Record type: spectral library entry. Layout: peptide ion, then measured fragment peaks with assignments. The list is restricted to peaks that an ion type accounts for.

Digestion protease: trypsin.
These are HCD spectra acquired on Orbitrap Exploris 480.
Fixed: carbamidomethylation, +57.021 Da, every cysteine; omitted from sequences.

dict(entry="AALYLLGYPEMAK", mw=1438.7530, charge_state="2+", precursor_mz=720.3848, ms2=[
    (129.1023, 17, "y1-H2O"),
    (130.0866, 13, "y1-NH3"),
    (136.0760, 42, "immonium Y"),
    (143.0820, 16, "b2"),
    (147.1129, 31, "y1"),
    (218.1502, 9, "y2"),
    (256.1655, 74, "b3"),
    (334.1771, 15, "internal LGY"),
    (348.1925, 24, "internal ALY"),
    (358.1404, 20, "internal PEM"),
    (390.2364, 10, "internal LYL"),
    (391.2339, 23, "a4"),
    (419.2243, 28, "b4"),
    (429.1810, 14, "internal PEMA"),
    (447.2605, 7, "internal YLLG"),
    (461.2763, 9, "internal ALYL"),
    (504.3206, 14, "a5"),
    (532.3109, 12, "b5"),
    (557.2675, 9, "y5-H2O"),
    (575.2853, 100, "y5"),
    (738.3469, 23, "y6"),
    (795.3697, 86, "y7"),
    (908.4529, 74, "y8"),
    (1021.5438, 58, "y9"),
    (1184.5980, 19, "y10")
])
Match probability: 99%

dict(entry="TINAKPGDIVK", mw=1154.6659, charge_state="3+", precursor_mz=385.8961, ms2=[
    (129.1022, 88, "y1-H2O"),
    (130.0862, 12, "y1-NH3"),
    (147.1131, 20, "y1"),
    (158.0924, 8, "internal NA-CO"),
    (186.0880, 5, "internal NA"),
    (187.1442, 100, "a2"),
    (200.1396, 7, "internal AK"),
    (215.1401, 5, "b2"),
    (228.1363, 3, "internal IN"),
    (246.1823, 7, "y2"),
    (270.1095, 11, "internal PGD"),
    (329.1847, 2, "b3"),
    (359.2676, 4, "y3"),
    (378.7344, 5, "y7++"),
    (383.1910, 11, "b4-NH3"),
    (462.7591, 4, "y9-NH3++"),
    (471.2761, 13, "y9++"),
    (482.2609, 7, "internal PGDIV"),
    (527.8155, 3, "y10++"),
    (531.3136, 5, "y5"),
    (610.3575, 3, "y6-H2O"),
    (628.3663, 49, "y6"),
    (756.4513, 8, "y7")
])
Match probability: 99%

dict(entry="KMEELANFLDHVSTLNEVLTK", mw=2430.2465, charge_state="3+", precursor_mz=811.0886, ms2=[
    (120.0808, 39, "immonium F"),
    (129.1022, 100, "y1-H2O"),
    (130.0862, 14, "y1-NH3"),
    (147.1133, 34, "y1"),
    (248.1604, 31, "y2"),
    (361.2445, 19, "y3"),
    (664.8196, 18, "b11++"),
    (805.4212, 10, "parent-NH3+++"),
    (917.5321, 14, "y8"),
    (921.9544, 11, "b16++"),
    (986.4788, 20, "b17++"),
    (1004.5634, 36, "y9"),
    (1103.6243, 13, "y10"),
    (1191.5735, 26, "b10")
])
Match probability: 99%

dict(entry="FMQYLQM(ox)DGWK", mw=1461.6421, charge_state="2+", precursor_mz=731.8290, ms2=[
    (120.0807, 86, "immonium F"),
    (129.1022, 72, "y1-H2O"),
    (130.0862, 27, "y1-NH3"),
    (136.0757, 66, "immonium Y"),
    (147.1129, 100, "y1"),
    (159.0909, 11, "immonium W"),
    (251.1225, 29, "a2"),
    (390.2065, 10, "y3"),
    (407.1748, 10, "b3"),
    (505.2413, 15, "y4"),
    (652.2809, 8, "y5"),
    (780.3457, 15, "y6"),
    (893.4206, 13, "y7"),
    (992.4828, 17, "y8-CH4SO"),
    (1056.4897, 14, "y8")
])
Match probability: 99%

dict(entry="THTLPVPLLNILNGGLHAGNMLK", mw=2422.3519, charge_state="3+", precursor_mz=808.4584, ms2=[
    (129.1026, 13, "y1-H2O"),
    (147.1129, 19, "y1"),
    (239.1136, 100, "b2"),
    (322.1508, 28, "b3-H2O"),
    (340.1608, 44, "b3"),
    (373.7134, 21, "b7++"),
    (435.2354, 26, "b4-H2O"),
    (438.2705, 25, "internal PLLN"),
    (453.2484, 17, "b4"),
    (486.7999, 11, "b9++"),
    (551.3566, 10, "internal PLLNI"),
    (562.3008, 13, "y5"),
    (633.3347, 19, "y6"),
    (649.3660, 38, "b6"),
    (770.3972, 21, "y7"),
    (859.5049, 24, "b8"),
    (879.4854, 13, "y17-NH3++"),
    (888.0047, 39, "y17++"),
    (888.4988, 47, "y17++ isotope"),
    (986.0668, 14, "y19++"),
    (997.5228, 25, "y10"),
    (1086.6261, 20, "b10"),
    (1111.5629, 52, "y11"),
    (1224.6473, 47, "y12"),
    (1337.7261, 10, "y13"),
    (1451.7860, 24, "y14"),
    (1774.9908, 16, "y17")
])
Match probability: 99%